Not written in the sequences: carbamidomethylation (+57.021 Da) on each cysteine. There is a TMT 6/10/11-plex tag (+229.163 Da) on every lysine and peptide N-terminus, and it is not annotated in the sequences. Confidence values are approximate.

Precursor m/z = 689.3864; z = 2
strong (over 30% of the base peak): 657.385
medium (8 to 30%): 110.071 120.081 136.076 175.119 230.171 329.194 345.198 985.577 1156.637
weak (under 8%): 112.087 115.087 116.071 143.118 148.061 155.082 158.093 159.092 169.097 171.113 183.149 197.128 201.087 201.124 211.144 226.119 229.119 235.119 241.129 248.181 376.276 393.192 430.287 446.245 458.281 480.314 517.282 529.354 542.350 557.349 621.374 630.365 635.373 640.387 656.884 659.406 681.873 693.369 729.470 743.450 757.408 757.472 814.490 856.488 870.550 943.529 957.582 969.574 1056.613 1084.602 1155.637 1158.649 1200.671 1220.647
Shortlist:
* DIVTVLDAM(+15.99)R	0.99
Modified residues: oxidation on M9; Error: +3.3 ppm; Explained intensity: 59%; Bonds covered: 8 of 9; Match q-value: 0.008; From protein: Biopolymer transport ExbD like protein (Synpcc7942_2428, Q31KG1); Position in protein: 111-120; Organism: Synechococcus elongatus; Neutral mass: 1376.758 Da
Ions assigned: [(657.385, "prec-CH4SO++"), (230.171, "whole tag"), (175.119, "y1"), (329.194, "y3-CH4SO"), (345.198, "b1"), (985.577, "b7"), (458.281, "b2"), (757.472, "b5"), (557.349, "b3"), (430.287, "a2"), (969.574, "y9-CH4SO"), (393.192, "y3"), (158.093, "y1-NH3"), (856.488, "y8-CH4SO"), (112.087, "imm. R-NH3"), (870.550, "b6"), (1056.613, "b8"), (640.387, "b4-H2O"), (729.470, "a5"), (957.582, "a7"), (529.354, "a3")]

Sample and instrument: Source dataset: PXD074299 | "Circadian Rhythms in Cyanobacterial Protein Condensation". Material from Synechococcus elongatus PCC 7942 = FACHB-805 was analysed. The sample: strain: PCC 7942; time: dawn; extract: insoluble pellet fraction. The peptides result from digestion with trypsin. MS instrument: Orbitrap Fusion Lumos | fragmentation: HCD.